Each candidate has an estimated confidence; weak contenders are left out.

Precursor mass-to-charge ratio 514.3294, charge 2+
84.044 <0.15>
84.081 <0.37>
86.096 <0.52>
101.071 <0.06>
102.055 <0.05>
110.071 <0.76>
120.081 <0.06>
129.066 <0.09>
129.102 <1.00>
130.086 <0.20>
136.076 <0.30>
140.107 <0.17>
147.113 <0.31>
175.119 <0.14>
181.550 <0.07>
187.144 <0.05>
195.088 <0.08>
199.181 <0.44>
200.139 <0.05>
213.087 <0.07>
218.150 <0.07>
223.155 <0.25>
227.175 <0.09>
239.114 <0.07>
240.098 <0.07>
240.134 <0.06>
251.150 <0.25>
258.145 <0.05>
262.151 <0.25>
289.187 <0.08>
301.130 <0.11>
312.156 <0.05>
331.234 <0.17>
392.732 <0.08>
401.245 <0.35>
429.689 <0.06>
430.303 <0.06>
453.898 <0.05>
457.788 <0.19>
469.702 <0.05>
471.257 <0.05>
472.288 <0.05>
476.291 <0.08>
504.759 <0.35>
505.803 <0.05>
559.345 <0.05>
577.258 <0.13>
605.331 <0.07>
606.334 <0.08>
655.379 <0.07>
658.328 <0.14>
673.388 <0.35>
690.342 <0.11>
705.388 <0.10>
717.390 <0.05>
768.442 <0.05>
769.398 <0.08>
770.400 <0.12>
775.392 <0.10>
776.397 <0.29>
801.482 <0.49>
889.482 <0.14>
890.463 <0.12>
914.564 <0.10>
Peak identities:
129.10  y1-18
86.10  immonium L/I
801.48  y6
199.18  a2
84.08  immonium K-17
401.25  y6^2
673.39  y5
147.11  y1
130.09  y1-17
457.79  y7^2
331.23  y2
84.04  immonium E-18
914.56  y7
227.18  b2
392.73  y6-17^2
655.38  y5-18
430.30  y3
559.35  y4
102.06  immonium E
471.26  int. KNEV
Peptide call: IIKNEVK(prop)K, strong, 90%
Mods: propionylation on K7 | Formula: C47H86N12O13 | Calculated monoisotopic mass: 1026.6437 Da | Error: +0.5 ppm | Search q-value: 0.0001 | Protein: Large ribosomal subunit protein eL14 (RPL14, P50914) | Taxon: Homo sapiens | Neutral mass: 1026.644 Da | Stretches of unproven order: none

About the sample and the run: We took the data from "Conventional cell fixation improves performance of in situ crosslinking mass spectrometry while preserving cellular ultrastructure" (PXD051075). Species in the dataset: Escherichia coli and Homo sapiens. Live, formaldehyde-fixed or fixed+permeabilized A549 cells labeled with 1 mM NHS ester for 30 min, Tris-quenched, formaldehyde reversed by boiling, SP3 cleanup, trypsin digest, C18 ZipTip; nanoLC C18 50 cm, Orbitrap Eclipse DDA stepped HCD. The sample: strain: A549; material: cells; treatment: 4% formaldehyde fixation; dose: 1 mM labeling reagent; time: 30 min labeling; medium: Ham's F-12K with 10% FBS. Digested with trypsin. The spectra come from Orbitrap Eclipse, and fragmentation was by HCD.